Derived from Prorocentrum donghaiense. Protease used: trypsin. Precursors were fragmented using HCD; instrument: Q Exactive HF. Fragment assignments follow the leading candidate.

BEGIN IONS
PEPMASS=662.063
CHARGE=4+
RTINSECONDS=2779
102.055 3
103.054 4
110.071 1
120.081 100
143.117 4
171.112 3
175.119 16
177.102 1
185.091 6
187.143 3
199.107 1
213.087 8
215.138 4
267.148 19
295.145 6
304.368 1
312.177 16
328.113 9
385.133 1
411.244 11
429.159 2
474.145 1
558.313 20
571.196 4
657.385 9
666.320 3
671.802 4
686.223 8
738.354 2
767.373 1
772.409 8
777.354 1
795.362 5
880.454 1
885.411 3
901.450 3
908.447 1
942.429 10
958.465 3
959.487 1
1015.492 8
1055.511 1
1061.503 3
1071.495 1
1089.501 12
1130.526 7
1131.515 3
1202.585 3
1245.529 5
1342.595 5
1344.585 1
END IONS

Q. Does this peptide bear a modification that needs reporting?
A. No, nothing to report.

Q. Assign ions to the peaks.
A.
175.12	y1 +R
312.18	y2 +H
411.24	y3 +V
558.31	y4 +F
657.39	y5 +V
772.41	y6 +D
901.45	y7 +E
958.47	y8 +G
1015.49	y9 +G
1130.53	y10 +D
295.15	b2 +FF
777.35	y14-NH3(2+)
267.15	a2
171.11	int TP-CO
187.14	int IT-CO
199.11	int TP
215.14	int IT
102.06	imm. E
110.07	imm. H
120.08	imm. F

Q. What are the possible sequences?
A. FFEDKGFGFITPEDGGEDVFVHR, probability 0.99

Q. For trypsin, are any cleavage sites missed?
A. 1, after K5.